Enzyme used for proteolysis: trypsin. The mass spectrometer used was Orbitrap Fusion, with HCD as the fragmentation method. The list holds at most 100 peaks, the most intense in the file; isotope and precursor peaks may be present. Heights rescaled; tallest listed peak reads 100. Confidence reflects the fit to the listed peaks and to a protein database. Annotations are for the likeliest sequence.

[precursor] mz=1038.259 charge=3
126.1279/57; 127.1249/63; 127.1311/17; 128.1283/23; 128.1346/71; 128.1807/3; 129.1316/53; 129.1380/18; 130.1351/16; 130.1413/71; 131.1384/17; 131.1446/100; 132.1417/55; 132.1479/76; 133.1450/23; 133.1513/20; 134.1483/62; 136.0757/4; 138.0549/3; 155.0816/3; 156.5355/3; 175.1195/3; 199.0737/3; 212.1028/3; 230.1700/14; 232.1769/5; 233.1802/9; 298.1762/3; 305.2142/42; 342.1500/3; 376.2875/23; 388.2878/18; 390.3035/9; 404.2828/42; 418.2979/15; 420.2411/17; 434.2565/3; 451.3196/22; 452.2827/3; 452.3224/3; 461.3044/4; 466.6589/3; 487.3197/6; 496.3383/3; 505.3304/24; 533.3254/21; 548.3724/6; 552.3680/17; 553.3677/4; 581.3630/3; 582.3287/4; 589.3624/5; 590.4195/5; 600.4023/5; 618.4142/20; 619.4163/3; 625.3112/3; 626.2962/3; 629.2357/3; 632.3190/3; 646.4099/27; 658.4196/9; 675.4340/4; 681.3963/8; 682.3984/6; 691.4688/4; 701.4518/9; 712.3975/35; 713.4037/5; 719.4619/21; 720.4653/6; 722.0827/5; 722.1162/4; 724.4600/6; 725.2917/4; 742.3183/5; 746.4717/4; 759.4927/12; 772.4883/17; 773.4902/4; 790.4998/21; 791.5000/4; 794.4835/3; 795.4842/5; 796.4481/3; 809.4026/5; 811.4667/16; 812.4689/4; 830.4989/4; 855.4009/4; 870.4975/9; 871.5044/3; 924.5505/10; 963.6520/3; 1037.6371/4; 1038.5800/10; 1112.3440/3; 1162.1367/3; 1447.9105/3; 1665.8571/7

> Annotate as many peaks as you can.
m/z 131.1446: tag reporter
m/z 132.1479: tag reporter
m/z 130.1413: tag reporter
m/z 128.1346: tag reporter
m/z 127.1249: tag reporter
m/z 134.1483: tag reporter
m/z 126.1279: tag reporter
m/z 132.1417: tag reporter
m/z 129.1316: tag reporter
m/z 305.2142: whole tag
m/z 404.2828: b1
m/z 712.3975: y3
m/z 505.3304: b2
m/z 376.2875: a1
m/z 133.1450: tag reporter
m/z 128.1283: tag reporter
m/z 451.3196: y1
m/z 719.4619: b4
m/z 790.4998: b5
m/z 618.4142: b3
m/z 133.1513: tag reporter
m/z 129.1380: tag reporter
m/z 127.1311: tag reporter
m/z 552.3680: y2
m/z 131.1384: tag reporter
m/z 772.4883: b5-H2O
m/z 811.4667: y4
m/z 130.1351: tag reporter
m/z 924.5505: y5
m/z 658.4196: internal PQK[TMTpro]
m/z 701.4518: b4-H2O
m/z 870.4975: internal PQK[TMTpro]PD
m/z 1665.8571: y11
m/z 724.4600: b8++
m/z 487.3197: b2-H2O
m/z 720.4653: b4 iso1
m/z 713.4037: y3 iso1
m/z 590.4195: a3
m/z 742.3183: internal PDQC[Carbamidomethyl]QL
m/z 600.4023: b3-H2O
m/z 791.5000: b5 iso1
m/z 830.4989: b10++
m/z 812.4689: y4 iso1
m/z 773.4902: b5-H2O iso1
m/z 691.4688: a4
m/z 553.3677: y2 iso1
m/z 1162.1367: y14++
m/z 871.5044: internal PQK[TMTpro]PD iso1
m/z 452.3224: y1 iso1
m/z 1447.9105: b8
m/z 619.4163: b3 iso1
m/z 629.2357: internal PDQC[Carbamidomethyl]Q

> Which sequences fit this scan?
[TMTpro]-VTLTAPQK[TMTpro]PDQC[Carbamidomethyl]QLLVC[Carbamidomethyl]TK[TMTpro] [0.99]

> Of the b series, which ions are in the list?
b1, b2, b3, b4, b5, b8 and b10.

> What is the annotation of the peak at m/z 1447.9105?
m/z 1447.9105 is b8: the first 8 residues (VTLTAPQK), charge 1+.

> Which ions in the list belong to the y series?
y1, y2, y3, y4, y5, y11 and y14.